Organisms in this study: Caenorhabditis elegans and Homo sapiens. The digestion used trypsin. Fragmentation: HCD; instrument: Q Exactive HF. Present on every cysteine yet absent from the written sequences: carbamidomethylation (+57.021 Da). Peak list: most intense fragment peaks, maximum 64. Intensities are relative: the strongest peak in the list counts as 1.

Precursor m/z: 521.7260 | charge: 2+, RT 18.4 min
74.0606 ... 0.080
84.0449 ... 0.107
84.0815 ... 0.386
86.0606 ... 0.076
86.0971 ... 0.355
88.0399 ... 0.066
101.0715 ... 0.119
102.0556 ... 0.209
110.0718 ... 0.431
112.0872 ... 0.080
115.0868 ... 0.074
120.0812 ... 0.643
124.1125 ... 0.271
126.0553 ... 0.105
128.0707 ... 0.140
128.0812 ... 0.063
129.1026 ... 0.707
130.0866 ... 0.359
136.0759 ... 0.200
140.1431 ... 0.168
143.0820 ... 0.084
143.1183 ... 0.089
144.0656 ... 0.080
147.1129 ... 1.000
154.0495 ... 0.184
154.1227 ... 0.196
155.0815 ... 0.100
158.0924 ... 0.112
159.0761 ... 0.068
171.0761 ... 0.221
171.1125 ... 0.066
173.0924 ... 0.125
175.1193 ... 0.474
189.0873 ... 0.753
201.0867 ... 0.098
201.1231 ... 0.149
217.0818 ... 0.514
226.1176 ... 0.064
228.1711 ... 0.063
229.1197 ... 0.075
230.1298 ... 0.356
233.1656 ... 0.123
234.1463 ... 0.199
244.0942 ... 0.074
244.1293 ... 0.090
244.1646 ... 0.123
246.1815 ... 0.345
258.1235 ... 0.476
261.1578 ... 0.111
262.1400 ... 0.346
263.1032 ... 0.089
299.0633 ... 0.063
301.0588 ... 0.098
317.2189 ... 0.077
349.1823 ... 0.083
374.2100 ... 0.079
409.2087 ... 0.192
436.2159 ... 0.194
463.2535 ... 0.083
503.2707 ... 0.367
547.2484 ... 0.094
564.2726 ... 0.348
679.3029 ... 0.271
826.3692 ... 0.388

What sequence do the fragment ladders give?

The precursor is at m/z 521.7260, its charge is 2+, and its neutral mass is 1041.437 Da.

With water plus a proton (19.018) as the starting point, the y ladder from the C-terminus reads:
y1 175.1193: +156.1015 = R
y3 349.1823: +174.0630 = a gap consistent with S + S
y4 436.2159: +87.0336 = S
y5 564.2726: +128.0567 = Q
y6 679.3029: +115.0303 = D
y7 826.3692: +147.0663 = F
Remainder from the last y ion to MH+: 216.08 = a mass that would fit D + T, or E + S

From these steps alone: [gap 216.08]FDQS[gap 174.0630]R.

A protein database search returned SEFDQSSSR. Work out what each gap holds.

SE weighs 216.075, for the gap of 216.08.
SS weighs 174.064, for the gap of 174.0630.
Whole peptide: calculated 1041.436 Da, measured 1041.437.

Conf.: almost certain, 99%
Peak identities: 84.04 imm. E-H2O | 88.04 imm. D | 101.07 imm. Q | 102.06 imm. E | 112.09 imm. R-NH3 | 120.08 imm. F | 158.09 y1-NH3 | 175.12 y1 | 189.09 a2 | 217.08 b2 | 349.18 y3 | 436.22 y4 | 547.25 y5-NH3 | 564.27 y5 | 679.30 y6 | 826.37 y7